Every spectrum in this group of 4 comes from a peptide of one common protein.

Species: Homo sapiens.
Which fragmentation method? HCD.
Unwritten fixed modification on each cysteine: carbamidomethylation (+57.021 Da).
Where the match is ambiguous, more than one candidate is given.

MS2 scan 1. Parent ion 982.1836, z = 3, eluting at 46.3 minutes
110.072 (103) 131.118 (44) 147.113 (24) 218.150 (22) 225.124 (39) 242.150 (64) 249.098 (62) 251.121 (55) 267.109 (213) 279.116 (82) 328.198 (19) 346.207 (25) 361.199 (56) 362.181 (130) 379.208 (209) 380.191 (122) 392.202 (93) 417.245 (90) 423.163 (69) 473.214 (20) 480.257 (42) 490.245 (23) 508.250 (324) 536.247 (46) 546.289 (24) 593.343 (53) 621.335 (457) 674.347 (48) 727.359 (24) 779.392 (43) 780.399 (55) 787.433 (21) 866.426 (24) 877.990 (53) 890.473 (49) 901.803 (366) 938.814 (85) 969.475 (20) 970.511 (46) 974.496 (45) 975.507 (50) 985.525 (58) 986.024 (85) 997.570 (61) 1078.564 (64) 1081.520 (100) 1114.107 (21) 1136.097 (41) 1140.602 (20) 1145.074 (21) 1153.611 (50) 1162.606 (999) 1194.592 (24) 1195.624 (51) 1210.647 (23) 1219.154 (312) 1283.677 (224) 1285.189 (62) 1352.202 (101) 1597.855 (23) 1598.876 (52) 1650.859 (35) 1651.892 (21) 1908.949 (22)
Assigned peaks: 147.113 y1 +K | 218.150 y2 +A | 346.207 y3 +Q | 417.245 y4 +A | 546.289 y5 +E | 674.347 y6 +Q | 787.433 y7 +L | 997.570 y9 +PL | 1597.855 y15 | 985.525 y18^2+ +SER | 1078.564 y19^2+ +W | 1162.606 y21^2+ +PA | 1219.154 y22^2+ +L | 1283.677 y23^2+ +E | 1352.202 y24^2+ +H | 901.803 y24^3+ | 242.150 b2 +LQ | 379.208 b3 +H | 508.250 b4 +E | 621.335 b5 +L | 975.507 b8 +PAW | 974.496 b17^2+ | 1136.097 b20^2+ +PLL | 328.198 y3-H2O | 1153.611 y21-H2O^2+ | 1210.647 y22-NH3^2+ | 225.124 b2-NH3 | 361.199 b3-H2O | 362.181 b3-NH3 | 490.245 b4-H2O | 480.257 a4 | 593.343 a5 | 249.098 internal HE-H2O | 267.109 internal HE | 380.191 internal HEL | 110.072 imm. H | 986.024 y18^2+ iso1
Top candidate: LQHELPAWSERPPTFGTPLLQEAQAK (near certain)

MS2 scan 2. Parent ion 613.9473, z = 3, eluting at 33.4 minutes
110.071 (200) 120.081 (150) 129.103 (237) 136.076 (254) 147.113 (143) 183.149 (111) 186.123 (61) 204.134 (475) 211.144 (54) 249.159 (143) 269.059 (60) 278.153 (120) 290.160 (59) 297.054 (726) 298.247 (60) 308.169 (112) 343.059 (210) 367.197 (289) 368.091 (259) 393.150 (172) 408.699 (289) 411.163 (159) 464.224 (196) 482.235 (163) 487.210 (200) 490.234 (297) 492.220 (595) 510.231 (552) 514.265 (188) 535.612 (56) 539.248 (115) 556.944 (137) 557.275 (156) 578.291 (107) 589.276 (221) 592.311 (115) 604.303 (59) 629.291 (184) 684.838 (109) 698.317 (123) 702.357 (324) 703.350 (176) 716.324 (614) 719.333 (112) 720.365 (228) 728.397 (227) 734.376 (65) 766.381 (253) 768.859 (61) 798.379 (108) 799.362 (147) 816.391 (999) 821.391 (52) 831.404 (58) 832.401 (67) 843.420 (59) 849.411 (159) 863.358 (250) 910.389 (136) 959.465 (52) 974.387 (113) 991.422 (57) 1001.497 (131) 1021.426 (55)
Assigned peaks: 147.113 y1 +K | 204.134 y2 +G | 367.197 y3 +Y | 514.265 y4 +F | 629.291 y5 +D | 716.324 y6 +S | 863.358 y7 +M[Oxidation] | 991.422 y8 +Q | 411.163 b4 | 510.231 b5 +V | 720.365 b7 +PL | 849.411 b8 +E | 129.103 y1-H2O | 186.123 y2-H2O | 698.317 y6-H2O | 799.362 y7-CH4SO | 974.387 y8-NH3 | 487.210 y8-H2O^2+ | 393.150 b4-H2O | 492.220 b5-H2O | 589.276 b6-H2O | 702.357 b7-H2O | 831.404 b8-H2O | 959.465 b9-H2O | 482.235 a5 | 183.149 internal PL-CO | 211.144 internal PL | 110.071 imm. H | 120.081 imm. F | 136.076 imm. Y
Top candidate: EGSHVPLEQM[Oxidation]SDFYGK (near certain)

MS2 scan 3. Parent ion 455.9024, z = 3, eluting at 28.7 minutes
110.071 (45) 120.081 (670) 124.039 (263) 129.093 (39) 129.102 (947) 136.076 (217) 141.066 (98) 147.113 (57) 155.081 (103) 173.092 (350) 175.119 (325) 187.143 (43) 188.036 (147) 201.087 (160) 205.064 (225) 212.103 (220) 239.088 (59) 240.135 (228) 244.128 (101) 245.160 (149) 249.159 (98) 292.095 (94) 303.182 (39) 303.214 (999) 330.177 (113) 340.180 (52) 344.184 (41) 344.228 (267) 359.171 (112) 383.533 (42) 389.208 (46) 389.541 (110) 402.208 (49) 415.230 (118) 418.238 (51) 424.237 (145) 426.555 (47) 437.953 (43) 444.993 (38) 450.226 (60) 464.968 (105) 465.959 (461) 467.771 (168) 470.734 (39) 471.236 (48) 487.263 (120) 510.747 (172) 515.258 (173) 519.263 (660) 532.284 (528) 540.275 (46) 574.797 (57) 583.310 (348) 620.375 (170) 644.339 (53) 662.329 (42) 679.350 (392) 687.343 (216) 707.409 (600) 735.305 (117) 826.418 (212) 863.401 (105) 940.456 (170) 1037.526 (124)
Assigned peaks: 175.119 y1 +R | 303.214 y2 +K | 418.238 y3 +D | 532.284 y4 +N | 679.350 y5 +F | 340.180 y5^2+ | 826.418 y6 +F | 940.456 y7 +N | 470.734 y7^2+ | 1037.526 y8 +P | 519.263 y8^2+ | 583.310 y9^2+ +K | 389.208 y9^3+ | 201.087 b2 +AE | 540.275 b5 +KPN | 687.343 b6 +F | 515.258 y4-NH3 | 662.329 y5-NH3 | 510.747 y8-NH3^2+ | 574.797 y9-NH3^2+ | 173.092 a2 | 450.226 p-NH3^3+ | 212.103 internal PN | 244.128 internal DK | 359.171 internal PNF | 487.263 internal KPNF | 735.305 internal PNFFND | 120.081 imm. F
Top candidate: AEKPNFFNDKR (near certain)

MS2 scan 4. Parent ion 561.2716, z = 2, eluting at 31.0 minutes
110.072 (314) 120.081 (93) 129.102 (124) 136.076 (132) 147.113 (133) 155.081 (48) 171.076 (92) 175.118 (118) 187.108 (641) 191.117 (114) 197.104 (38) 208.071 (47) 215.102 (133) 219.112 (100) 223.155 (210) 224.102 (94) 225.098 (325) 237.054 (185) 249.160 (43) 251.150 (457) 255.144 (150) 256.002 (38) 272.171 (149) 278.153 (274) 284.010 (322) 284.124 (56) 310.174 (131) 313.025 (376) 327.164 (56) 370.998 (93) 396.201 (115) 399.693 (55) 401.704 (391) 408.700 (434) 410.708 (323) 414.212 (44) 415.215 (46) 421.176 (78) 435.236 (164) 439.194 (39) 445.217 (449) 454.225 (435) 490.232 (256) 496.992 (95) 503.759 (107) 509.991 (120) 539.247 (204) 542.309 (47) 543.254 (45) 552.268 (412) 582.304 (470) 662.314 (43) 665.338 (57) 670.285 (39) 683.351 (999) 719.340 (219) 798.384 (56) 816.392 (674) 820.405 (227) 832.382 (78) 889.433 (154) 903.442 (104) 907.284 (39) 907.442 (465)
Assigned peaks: 175.118 y1 +R | 272.171 y2 +P | 435.236 y3 +Y | 582.304 y4 +F | 683.351 y5 +T | 820.405 y6 +H | 410.708 y6^2+ | 907.442 y7 +S | 454.225 y7^2+ | 503.759 y8^2+ +V | 215.102 b2 +DV | 439.194 b4 +SH | 255.144 y2-NH3 | 665.338 y5-H2O | 401.704 y6-H2O^2+ | 889.433 y7-H2O | 445.217 y7-H2O^2+ | 284.124 b3-H2O | 187.108 a2 | 552.268 p-H2O^2+ | 197.104 internal SH-CO | 225.098 internal SH | 110.072 imm. H | 120.081 imm. F | 136.076 imm. Y
Top candidate: DVSHTFYPR (near certain)

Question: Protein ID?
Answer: 5'-nucleotidase domain-containing protein 3 (NT5DC3, Q86UY8).

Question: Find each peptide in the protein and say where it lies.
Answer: EGSHVPLEQMSDFYGK (190-205), AEKPNFFNDKR (329-339), DVSHTFYPR (511-519), LQHELPAWSERPPTFGTPLLQEAQAK (523-548).

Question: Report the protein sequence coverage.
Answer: Covered residues: 62/548 (11%).